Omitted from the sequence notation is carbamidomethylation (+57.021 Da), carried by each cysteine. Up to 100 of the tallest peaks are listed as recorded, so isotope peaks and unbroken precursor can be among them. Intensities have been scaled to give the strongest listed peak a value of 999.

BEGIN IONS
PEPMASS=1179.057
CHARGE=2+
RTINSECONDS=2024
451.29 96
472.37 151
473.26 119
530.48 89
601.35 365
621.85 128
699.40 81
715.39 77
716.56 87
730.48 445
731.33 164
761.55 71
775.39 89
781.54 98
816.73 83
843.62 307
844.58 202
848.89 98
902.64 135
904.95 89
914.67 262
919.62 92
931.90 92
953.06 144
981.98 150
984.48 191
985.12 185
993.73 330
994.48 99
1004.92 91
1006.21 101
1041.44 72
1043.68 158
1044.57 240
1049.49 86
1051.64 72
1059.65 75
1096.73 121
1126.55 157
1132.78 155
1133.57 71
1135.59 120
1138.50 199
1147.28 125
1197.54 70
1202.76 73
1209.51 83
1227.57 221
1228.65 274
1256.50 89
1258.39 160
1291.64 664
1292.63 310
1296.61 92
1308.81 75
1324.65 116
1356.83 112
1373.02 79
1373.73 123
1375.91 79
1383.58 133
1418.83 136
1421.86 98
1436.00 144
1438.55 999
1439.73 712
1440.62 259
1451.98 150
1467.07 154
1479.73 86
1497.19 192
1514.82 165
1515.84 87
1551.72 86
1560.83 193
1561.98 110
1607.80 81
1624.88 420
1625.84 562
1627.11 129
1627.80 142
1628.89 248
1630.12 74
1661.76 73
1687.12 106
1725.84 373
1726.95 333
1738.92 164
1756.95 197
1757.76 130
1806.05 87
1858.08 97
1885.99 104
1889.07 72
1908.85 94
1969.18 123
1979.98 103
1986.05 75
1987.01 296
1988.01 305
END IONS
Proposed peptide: VASNPYTWFTM(ox)EALEETWR(+10) 0.99
Modified residues: oxidation on M11 and a heavy SILAC label on R19
Calculated mass: 2356.0710 Da
Share of listed intensity explained: 51%
From protein: Spectrin alpha chain, non-erythrocytic 1 (Sptan1, P16546)
Residues: 2162-2180
Taxon: Mus musculus
Precursor neutral mass: 2356.099 Da
Fragment ions: b5-18 = 451.29, y3 = 472.37, y4 = 601.35, b7-18 = 715.39, b7-17 = 716.56, y5 = 730.48, y5 iso1 = 731.33, y6 = 843.62, y6 iso1 = 844.58, b8-17 = 902.64, y7 = 914.67, b8 = 919.62, y15^2 = 993.73, y16-18^2 = 1041.44, y8 = 1043.68, y10 = 1291.64, y10 iso1 = 1292.63, b11-18 = 1296.61, y11 = 1438.55, y11 iso1 = 1439.73, b13 = 1514.82, b13 iso1 = 1515.84, y12-17 = 1607.80, y12 = 1624.88, b14 = 1627.80, y13 = 1725.84, y13 iso1 = 1726.95, b15-18 = 1738.92, b15 = 1756.95, b15 iso1 = 1757.76, b16 = 1885.99, y14 = 1889.07, y15 = 1986.05, b17 = 1987.01, b17 iso1 = 1988.01

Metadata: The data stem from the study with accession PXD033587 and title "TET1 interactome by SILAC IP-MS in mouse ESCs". Sampled organism(s): Mus musculus. Digestion protease: trypsin. Acquisition details: instrument LTQ Orbitrap Velos, fragmentation CID. Expect fragment mass errors of up to 0.5 m/z.